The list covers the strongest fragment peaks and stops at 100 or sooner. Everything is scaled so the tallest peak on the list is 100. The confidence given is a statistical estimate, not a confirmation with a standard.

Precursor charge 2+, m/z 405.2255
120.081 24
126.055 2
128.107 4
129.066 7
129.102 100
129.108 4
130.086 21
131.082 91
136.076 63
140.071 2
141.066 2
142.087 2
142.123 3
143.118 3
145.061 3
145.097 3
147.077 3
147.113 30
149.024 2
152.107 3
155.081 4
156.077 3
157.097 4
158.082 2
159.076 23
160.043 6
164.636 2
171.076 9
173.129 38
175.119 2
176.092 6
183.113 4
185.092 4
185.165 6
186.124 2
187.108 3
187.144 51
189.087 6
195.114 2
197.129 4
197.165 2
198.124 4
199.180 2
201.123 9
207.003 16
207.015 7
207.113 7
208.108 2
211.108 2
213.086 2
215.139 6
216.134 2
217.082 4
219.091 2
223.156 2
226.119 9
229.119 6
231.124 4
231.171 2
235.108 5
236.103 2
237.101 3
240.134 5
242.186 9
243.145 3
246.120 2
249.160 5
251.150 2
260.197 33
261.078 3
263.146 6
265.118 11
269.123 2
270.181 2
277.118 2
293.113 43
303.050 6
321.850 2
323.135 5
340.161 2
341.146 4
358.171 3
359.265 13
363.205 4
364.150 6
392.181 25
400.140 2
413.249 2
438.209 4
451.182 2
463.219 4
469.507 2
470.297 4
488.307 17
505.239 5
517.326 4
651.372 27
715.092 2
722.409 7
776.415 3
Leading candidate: SAYEVIK
Probability: 99%
Modifications: none; Theoretical neutral mass: 808.4331 Da; Error: +4.2 ppm; Cleavages seen: 6 of 6; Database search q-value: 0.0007; Peptide ends: one end was not made by the enzyme; Order not shown by the fragments: none
Marked peaks:
y1-H2O: 129.102
y1-NH3: 130.086
a2: 131.082
immonium Y: 136.076
b2-H2O: 141.066
y1: 147.113
b2: 159.076
y2-H2O: 242.186
y2: 260.197
y3: 359.265
int(AYE): 364.150
int(YEV): 392.181
b4: 451.182
int(AYEV): 463.219
y4-H2O: 470.297
y4: 488.307
y5: 651.372
y6: 722.409

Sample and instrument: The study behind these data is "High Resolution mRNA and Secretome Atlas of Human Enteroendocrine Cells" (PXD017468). The biological source of the sample is Homo sapiens. Sample conditions: material: organoid conditioned medium; treatment: forskolin; dose: 10 µM; time: 24 h secretion after 5 days differentiation; extract: 10 kDa filtrate, endogenous peptides. Cleavage enzyme: trypsin. Spectra were acquired by HCD fragmentation; the instrument was Q Exactive HF.